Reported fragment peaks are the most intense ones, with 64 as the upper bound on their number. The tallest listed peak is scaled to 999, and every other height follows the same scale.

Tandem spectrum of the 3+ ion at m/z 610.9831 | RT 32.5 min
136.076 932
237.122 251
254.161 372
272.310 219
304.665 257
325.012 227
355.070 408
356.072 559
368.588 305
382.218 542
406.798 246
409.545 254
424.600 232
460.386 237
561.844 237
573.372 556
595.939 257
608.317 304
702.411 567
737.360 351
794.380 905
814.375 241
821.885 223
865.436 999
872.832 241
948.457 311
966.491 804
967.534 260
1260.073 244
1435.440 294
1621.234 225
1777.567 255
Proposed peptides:
1) RPQPEEGATYEGIQKK (probable, 90%)
Formula: C79H127N23O27
Calculated monoisotopic mass: 1829.9272 Da
Share of listed intensity explained: 41%
Bond coverage: 7 of 15
Protein's organism: Mus musculus
Precursor neutral mass: 1829.927 Da
Residues the ladder does not order: R1-P2, P4-E5, A8-Y10, G12-K16
Matched peaks:
136.076 932 imm(Y)
237.122 251 unassigned
254.161 372 b2
272.310 219 unassigned
304.665 257 b5++
325.012 227 unassigned
355.070 408 unassigned
356.072 559 unassigned
368.588 305 unassigned
382.218 542 b3
406.798 246 unassigned
409.545 254 unassigned
424.600 232 unassigned
460.386 237 unassigned
561.844 237 unassigned
573.372 556 y5
595.939 257 unassigned
608.317 304 b5
702.411 567 y6
737.360 351 b6
794.380 905 b7
814.375 241 unassigned
821.885 223 unassigned
865.436 999 unassigned
872.832 241 unassigned
948.457 311 b9-H2O
966.491 804 unassigned
967.534 260 unassigned
1260.073 244 unassigned
1435.440 294 unassigned
1621.234 225 unassigned
1777.567 255 unassigned

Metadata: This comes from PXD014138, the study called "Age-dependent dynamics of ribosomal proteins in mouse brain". Sample species: Mus musculus. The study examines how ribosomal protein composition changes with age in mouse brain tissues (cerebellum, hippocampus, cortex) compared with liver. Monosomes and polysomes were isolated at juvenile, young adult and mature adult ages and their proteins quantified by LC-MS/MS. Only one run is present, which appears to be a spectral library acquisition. The digestion used trypsin. Instrument: Orbitrap Fusion.